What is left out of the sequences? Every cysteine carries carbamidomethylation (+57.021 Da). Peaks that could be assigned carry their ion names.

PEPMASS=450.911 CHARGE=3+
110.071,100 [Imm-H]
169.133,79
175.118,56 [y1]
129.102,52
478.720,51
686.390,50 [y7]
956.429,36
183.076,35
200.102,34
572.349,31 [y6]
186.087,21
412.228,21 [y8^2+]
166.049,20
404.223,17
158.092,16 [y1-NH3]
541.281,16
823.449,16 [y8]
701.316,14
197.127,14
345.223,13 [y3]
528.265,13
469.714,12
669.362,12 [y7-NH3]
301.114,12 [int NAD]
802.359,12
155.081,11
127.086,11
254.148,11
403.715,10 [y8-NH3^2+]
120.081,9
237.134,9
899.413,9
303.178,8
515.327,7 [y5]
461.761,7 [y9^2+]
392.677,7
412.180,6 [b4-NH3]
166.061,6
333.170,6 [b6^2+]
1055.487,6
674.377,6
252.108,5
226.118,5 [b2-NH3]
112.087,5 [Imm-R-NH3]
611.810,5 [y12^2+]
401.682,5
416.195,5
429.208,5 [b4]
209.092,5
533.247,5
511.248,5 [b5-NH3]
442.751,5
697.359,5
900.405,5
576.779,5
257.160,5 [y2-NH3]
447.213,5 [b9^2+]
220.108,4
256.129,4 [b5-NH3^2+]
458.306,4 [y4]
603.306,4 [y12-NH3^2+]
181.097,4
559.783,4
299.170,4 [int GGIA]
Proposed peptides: {"KNADVHNGGIAVR": "99%"}
Modifications: none
Backbone bonds with an ion: 9 of 12
Protein match: DNA-directed RNA polymerase subunit beta' (rpoC, A0A0K2G9J9)
Residues the ladder does not order: N2-D4, A11-V12
Another precursor seems to contribute: AQPVGPTCHTGAR/3 at m/z 451.22, with b2 200.102, y3 303.178, y4 404.223, y5 541.281, y7 802.359, y8 899.413, y9 956.429

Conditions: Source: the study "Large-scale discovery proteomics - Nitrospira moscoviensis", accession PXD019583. The sample was prepared from Nitrospira moscoviensis. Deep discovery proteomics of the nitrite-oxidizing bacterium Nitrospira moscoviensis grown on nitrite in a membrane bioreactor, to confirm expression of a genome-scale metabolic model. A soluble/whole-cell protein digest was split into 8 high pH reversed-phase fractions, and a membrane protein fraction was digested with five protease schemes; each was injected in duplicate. Recorded for this sample: run type: fraction series; strain: M-1; genome: NZ_CP011801.1; material: cells; medium: NOB mineral salts medium with nitrite; setting: membrane bioreactor, steady state; extract: soluble protein fraction, high pH reversed-phase fractionated; fraction: high pH fraction 3. Digestion protease: trypsin. Note that the instrument was Q Exactive.